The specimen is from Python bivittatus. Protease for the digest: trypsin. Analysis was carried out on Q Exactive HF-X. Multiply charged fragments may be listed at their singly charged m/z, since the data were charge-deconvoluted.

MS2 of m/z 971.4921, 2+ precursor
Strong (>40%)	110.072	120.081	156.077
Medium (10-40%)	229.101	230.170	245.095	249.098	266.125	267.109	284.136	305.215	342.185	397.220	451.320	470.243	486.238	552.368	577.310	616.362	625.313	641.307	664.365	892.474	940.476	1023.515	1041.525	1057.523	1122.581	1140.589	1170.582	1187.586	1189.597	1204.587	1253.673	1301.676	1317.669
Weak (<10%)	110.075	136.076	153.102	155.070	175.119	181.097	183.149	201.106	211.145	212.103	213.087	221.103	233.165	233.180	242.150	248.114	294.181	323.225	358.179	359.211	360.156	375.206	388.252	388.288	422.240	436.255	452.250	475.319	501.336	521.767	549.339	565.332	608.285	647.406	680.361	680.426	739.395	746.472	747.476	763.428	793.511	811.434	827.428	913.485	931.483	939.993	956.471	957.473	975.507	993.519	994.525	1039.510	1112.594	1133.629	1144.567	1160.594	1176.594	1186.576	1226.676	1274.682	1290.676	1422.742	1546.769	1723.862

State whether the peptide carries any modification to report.
Yes. Modification(s): a TMTpro tag on the N-terminus and oxidation on M1.

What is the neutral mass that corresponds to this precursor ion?
By the relation M = (m/z − 1.00728) × 2, M is 1940.970 Da.

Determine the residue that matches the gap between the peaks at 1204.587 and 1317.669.
Gap 113.082: leucine or isoleucine (L/I), residue mass 113.084.

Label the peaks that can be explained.
y1+ +H (156.077) | y2+ +Q (284.136) | y3+ +L (397.220) | y5+ +PM (625.313) | b1+ +[TMTpro]-M[Oxidation] (452.250) | b2+ +L (565.332) | b3+ +D (680.361) | b4+ +F (827.428) | b5+ +E (956.471) | b6+ +T (1057.523) | b7+ +F (1204.587) | b8+ +L (1317.669) | y2-H2O+ (266.125) | y2-NH3+ (267.109) | y5-NH3+ (608.285) | b2-CH4SO+ (501.336) | b3-CH4SO+ (616.362) | b4-CH4SO+ (763.428) | b5-CH4SO+ (892.474) | b6-CH4SO+ (993.519) | b6-H2O+ (1039.510) | b7-CH4SO+ (1140.589) | b7-H2O+ (1186.576) | b8-CH4SO+ (1253.673) | a7+ (1176.594) | internal-LPM (342.185) | internal-PMLQ (470.243) | imm. H (110.072) | imm. F (120.081) | whole tag (305.215) | b6-CH4SO+ 13C (994.525)

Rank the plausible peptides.
[TMTpro]-M[Oxidation]LDFETFLPMLQH, 95%

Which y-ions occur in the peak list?
y1, y2, y3 and y5.

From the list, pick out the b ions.
b1, b2, b3, b4, b5, b6, b7 and b8.